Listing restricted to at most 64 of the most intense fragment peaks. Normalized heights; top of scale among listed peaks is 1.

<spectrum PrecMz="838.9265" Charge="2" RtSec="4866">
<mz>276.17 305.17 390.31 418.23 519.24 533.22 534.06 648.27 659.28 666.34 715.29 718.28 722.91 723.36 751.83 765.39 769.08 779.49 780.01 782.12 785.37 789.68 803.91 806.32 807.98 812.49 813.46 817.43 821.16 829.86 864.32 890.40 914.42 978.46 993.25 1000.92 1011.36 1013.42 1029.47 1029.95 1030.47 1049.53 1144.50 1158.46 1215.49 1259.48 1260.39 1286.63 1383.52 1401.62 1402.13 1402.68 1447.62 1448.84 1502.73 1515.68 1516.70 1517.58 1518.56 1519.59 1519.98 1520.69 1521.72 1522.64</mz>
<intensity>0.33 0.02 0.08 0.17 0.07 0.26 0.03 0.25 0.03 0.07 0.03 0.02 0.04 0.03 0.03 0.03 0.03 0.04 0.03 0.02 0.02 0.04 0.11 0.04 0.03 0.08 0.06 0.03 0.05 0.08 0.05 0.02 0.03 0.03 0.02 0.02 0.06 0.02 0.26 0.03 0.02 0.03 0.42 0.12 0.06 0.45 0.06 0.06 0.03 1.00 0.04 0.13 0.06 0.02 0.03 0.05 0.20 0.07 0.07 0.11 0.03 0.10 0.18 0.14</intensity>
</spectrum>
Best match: [+304.2071]-ITFFTDDAADTR
Estimated confidence: 0.99
Chemical formula: C68[13C]7H114N16[15N]2O25
Calculated mass: 1675.8378 Da
Matched intensity: 66%
Cleavages seen: 11 of 11
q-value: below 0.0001
Residues the ladder does not order: none
Matched peaks: 276.17 is y2 | 390.31 is a1 | 418.23 is b1 | 519.24 is b2 | 533.22 is y5 | 534.06 is y5 isotope | 648.27 is y6 | 666.34 is b3 | 785.37 is a4 | 813.46 is b4 | 829.86 is parent-H2O++ | 864.32 is y8 | 914.42 is b5 | 1011.36 is y9 | 1029.47 is b6 | 1144.50 is b7 | 1158.46 is y10 | 1215.49 is b8 | 1259.48 is y11 | 1260.39 is y11 isotope | 1286.63 is b9 | 1383.52 is b10-H2O | 1401.62 is b10 | 1502.73 is b11

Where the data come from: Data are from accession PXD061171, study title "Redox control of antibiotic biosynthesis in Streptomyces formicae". Sample organism: Streptomyces formicae. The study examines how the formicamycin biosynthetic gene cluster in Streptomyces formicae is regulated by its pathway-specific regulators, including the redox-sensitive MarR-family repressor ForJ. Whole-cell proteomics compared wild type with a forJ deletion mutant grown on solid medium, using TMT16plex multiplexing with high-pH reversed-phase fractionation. Recorded for this sample: material: whole-cell biomass; medium: SFM agar; time: 5 days growth. Protease used: trypsin. Peptides were fragmented with CID and the spectra were recorded on Orbitrap Eclipse. Fragments were measured at unit resolution, so match them within 0.5 m/z.